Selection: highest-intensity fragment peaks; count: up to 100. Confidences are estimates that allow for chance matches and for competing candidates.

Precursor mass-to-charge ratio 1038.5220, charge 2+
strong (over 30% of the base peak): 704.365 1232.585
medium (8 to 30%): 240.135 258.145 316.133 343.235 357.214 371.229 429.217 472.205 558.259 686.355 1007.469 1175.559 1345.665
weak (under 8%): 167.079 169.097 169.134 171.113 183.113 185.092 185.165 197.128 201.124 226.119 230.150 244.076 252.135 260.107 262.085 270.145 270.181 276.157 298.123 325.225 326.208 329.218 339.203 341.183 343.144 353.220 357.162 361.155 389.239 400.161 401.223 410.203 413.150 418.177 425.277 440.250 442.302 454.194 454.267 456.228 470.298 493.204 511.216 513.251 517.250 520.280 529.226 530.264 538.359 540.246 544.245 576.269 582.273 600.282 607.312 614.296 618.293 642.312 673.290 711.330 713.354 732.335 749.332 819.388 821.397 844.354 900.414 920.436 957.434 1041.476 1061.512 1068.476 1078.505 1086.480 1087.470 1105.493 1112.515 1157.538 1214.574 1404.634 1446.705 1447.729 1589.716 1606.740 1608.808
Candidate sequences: {"LSGIVC(cam)TIGPASTDPSMLEK": "99%"}
Elemental formula: C88H150N22O31S2 | Mass error: +0.8 ppm | Bonds covered: 17 of 19 | Measured neutral mass: 2075.029 Da | Order not fixed by the main ion series: L1-S2, E19-K20
Ion assignments: internal PA 169.097, internal GI 171.113, b2-H2O 183.113, internal PS 185.092, b2 201.124, internal GPA 226.119, a3 230.150, b3-H2O 240.135, internal C(cam)T-H2O 244.076, b3 258.145, internal VC(cam) 260.107, internal C(cam)T 262.085, internal GIV 270.181, y2 276.157, internal PSM-H2O 298.123, internal PSM 316.133, internal IGPA 339.203, internal VC(cam)T-H2O 343.144, a4 343.235, b4-H2O 353.220, internal SGIV 357.214, internal VC(cam)T 361.155, b4 371.229, y3 389.239, internal PSML 429.217, a5 442.302, b5 470.298, internal PASTD 472.205, y4 520.280, internal PSMLE 558.259, y5 607.312, y6-H2O 686.355, y6 704.365, y7 819.388, y8 920.436, y9 1007.469, y10 1078.505, y11 1175.559, y12-H2O 1214.574, y12 1232.585, y13 1345.665, y14 1446.705, y15-NH3 1589.716, y15 1606.740

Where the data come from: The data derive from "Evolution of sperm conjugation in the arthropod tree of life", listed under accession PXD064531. Sample details: organism: Cuerna striata; material: spermatostyles (pooled from several males); extract: SDS-PAGE gel slice, in-gel tryptic digest; fraction: gel slice 2. Protease: trypsin. The mass spectrometer was Orbitrap Fusion Lumos.